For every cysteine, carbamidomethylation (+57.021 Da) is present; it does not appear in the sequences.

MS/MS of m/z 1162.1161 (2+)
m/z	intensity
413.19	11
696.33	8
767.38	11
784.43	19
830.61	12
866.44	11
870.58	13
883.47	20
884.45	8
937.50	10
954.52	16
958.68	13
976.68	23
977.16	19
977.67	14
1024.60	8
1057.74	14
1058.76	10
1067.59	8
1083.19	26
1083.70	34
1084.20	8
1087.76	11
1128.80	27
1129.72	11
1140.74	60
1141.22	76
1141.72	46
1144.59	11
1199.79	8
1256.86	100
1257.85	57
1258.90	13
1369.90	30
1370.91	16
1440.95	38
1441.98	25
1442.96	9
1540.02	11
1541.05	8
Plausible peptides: {"[+43.0058]-DVNPDEAVAIGAAVQGAVLSGAKK": "70%"}
Assignments:
830.61	y9+
958.68	y10+
1057.74	y11+
1128.80	y12+
1199.79	y13+
1256.86	y14+
1369.90	y15+
1440.95	y16+
1540.02	y17+
870.58	y19++
976.68	y21++
1083.19	y23++
784.43	b7+
883.47	b8+
954.52	b9+
1067.59	b10+
1024.60	y22-H2O++
696.33	b6-NH3+
767.38	b7-NH3+
866.44	b8-NH3+
937.50	b9-NH3+
884.45	b8+ isotope
1058.76	y11+ isotope
1129.72	y12+ isotope
1257.85	y14+ isotope
1370.91	y15+ isotope
1441.98	y16+ isotope
1541.05	y17+ isotope

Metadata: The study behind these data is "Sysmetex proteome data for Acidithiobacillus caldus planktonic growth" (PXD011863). The sample comes from Acidithiobacillus caldus. Sample details: material: planktonic cells. Enzymatic digestion was performed using trypsin. Acquired on LTQ Orbitrap Elite. Fragments were measured at unit resolution, so match them within 0.5 m/z.